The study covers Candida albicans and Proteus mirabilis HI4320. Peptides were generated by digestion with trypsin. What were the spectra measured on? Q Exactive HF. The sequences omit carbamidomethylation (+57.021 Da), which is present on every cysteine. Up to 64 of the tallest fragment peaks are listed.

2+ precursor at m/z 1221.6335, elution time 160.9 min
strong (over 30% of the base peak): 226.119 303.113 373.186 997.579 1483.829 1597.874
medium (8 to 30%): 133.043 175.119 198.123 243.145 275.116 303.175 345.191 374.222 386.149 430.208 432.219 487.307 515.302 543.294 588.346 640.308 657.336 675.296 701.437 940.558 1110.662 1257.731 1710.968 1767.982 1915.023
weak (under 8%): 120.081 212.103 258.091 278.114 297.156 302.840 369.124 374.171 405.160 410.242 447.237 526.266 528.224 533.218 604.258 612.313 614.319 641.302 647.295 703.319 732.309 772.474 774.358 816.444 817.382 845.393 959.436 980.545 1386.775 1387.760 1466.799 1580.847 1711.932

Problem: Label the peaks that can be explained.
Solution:
175.119,y1
303.175,y2
374.222,y3
487.307,y4
588.346,y5
701.437,y6
772.474,y7
940.558,y9
997.579,y10
1110.662,y11
1257.731,y12
1386.775,y13
1483.829,y14
1597.874,y15
1710.968,y16
1767.982,y17
1915.023,y18
303.113,b3
528.224,b5
675.296,b6
732.309,b7
845.393,b8
959.436,b9
980.545,y10-NH3
1466.799,y14-NH3
1580.847,y15-NH3
275.116,a3
647.295,a6
198.123,int PQ-CO
212.103,int NP
226.119,int PQ
258.091,int CP
297.156,int GPAA
373.186,int PQF
374.171,int PEF
386.149,int CPQ
430.208,int PQFG
533.218,int CPQF
543.294,int PQFGL
657.336,int PQFGLN
120.081,imm. F
133.043,imm. C(cam)

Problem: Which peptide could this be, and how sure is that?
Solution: AACPQFGLNPEFIGPAAITLAQR, probability 0.99

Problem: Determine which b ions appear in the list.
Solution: b3, b5, b6, b7, b8 and b9.

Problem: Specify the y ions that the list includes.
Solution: y1, y2, y3, y4, y5, y6, y7, y9, y10, y11, y12, y13, y14, y15, y16, y17 and y18.

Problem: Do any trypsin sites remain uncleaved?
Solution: The peptide contains none.